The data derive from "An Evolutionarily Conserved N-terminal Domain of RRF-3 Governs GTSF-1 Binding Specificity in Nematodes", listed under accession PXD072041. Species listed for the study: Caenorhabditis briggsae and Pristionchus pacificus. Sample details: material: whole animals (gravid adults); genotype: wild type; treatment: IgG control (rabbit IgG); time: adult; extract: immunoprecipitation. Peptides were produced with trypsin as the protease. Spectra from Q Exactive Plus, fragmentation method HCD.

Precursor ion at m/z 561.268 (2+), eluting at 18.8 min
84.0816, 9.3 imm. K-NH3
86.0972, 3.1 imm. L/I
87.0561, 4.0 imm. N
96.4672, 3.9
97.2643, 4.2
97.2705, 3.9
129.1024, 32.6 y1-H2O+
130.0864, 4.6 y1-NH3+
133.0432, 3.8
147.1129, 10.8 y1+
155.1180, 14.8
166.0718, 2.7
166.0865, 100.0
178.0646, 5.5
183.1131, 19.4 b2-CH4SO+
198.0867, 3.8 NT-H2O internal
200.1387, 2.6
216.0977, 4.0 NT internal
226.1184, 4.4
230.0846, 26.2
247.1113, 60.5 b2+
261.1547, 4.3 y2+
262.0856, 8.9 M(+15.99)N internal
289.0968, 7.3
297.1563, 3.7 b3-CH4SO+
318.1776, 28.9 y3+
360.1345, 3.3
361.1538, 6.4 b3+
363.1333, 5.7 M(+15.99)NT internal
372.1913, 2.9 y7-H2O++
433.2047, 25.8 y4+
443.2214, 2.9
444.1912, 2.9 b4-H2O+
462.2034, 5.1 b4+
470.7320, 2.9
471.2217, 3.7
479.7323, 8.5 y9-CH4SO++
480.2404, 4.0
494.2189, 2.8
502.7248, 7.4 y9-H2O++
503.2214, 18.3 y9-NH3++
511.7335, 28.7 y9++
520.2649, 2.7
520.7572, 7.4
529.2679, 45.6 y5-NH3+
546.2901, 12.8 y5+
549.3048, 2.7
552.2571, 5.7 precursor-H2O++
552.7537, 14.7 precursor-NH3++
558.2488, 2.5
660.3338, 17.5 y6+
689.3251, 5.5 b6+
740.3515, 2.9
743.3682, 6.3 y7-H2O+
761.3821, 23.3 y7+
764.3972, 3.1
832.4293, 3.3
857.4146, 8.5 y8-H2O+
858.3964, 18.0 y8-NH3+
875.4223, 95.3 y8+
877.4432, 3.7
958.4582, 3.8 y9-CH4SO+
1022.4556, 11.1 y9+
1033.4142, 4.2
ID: VM(+15.99)NTNIDGNK (99%)
Modifications: oxidation on M2 | Elemental formula: C44H76N14O18S | Calculated monoisotopic mass: 1120.5183 Da | Bond coverage: 9 of 9 | Source protein: Small ribosomal subunit protein uS13 (WBGene00277091, A0A454XYS4)